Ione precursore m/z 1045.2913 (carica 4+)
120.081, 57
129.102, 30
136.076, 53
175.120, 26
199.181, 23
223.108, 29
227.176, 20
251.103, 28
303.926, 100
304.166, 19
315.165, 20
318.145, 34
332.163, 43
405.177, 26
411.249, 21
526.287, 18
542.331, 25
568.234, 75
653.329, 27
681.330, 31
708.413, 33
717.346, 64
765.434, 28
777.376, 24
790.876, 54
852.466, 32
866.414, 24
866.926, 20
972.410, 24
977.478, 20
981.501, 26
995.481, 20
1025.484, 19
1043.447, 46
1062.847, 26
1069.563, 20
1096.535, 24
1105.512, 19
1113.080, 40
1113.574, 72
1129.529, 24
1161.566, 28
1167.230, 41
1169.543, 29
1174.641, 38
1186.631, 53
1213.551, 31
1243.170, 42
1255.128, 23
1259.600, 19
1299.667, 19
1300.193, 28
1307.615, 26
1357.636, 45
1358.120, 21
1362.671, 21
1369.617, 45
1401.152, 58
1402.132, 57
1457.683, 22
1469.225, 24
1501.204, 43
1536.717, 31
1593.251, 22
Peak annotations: [(542.33, "y(5)"), (1069.56, "y(19)^2+"), (1113.08, "y(20)^2+ +S"), (1186.63, "y(21)^2+ +F"), (1243.17, "y(22)^2+ +L"), (227.18, "b(2) +IL"), (717.35, "b(12)^2+"), (790.88, "b(13)^2+ +F"), (977.48, "b(16)^2+ +ILF"), (129.10, "y(1)-H2O"), (1174.64, "y(11)-NH3"), (852.47, "y(15)-H2O^2+"), (1025.48, "b(9)-H2O"), (199.18, "a(2)"), (120.08, "imm(F)"), (136.08, "imm(Y)"), (1113.57, "y(20)^2+ iso1")]
Proposed sequence: ILDDVKEDDYLNFILFSTDVTTWKDHLVQATPANLK
Match probability: 60%

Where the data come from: Sample source (organism): Mus musculus. Conditions of this sample: genotype: wild type; health: healthy. The proteins were cleaved with trypsin. Spectra from Q Exactive HF-X, fragmentation method HCD.